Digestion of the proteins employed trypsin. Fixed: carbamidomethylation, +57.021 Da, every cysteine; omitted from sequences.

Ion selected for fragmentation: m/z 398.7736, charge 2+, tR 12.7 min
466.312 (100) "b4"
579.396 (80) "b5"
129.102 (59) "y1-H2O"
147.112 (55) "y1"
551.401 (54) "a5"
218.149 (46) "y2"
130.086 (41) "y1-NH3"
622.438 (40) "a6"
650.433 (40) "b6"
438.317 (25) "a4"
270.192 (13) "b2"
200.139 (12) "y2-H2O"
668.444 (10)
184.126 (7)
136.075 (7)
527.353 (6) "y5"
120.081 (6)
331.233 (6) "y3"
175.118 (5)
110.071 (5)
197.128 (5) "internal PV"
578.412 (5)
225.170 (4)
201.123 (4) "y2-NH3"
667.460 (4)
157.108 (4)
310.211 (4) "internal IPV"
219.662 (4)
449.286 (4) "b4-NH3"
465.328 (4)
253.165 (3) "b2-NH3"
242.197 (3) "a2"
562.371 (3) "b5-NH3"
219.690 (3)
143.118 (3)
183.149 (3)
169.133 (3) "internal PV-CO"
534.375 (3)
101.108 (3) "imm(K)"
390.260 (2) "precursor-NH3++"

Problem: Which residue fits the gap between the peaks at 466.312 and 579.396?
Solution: The peaks are 113.084 apart, matching leucine or isoleucine (L/I) with residue mass 113.084.

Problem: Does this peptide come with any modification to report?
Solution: No, none.

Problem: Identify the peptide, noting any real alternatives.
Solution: RIPVIAK 0.95

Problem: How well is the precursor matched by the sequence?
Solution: The error is -0.5 ppm, given a calculated m/z of 398.7738.

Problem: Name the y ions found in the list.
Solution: y1, y2, y3 and y5.

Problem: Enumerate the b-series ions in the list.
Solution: b2, b4, b5 and b6.

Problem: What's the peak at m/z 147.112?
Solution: The peak at m/z 147.112 belongs to y1, i.e. the last residue (K), charge 1+.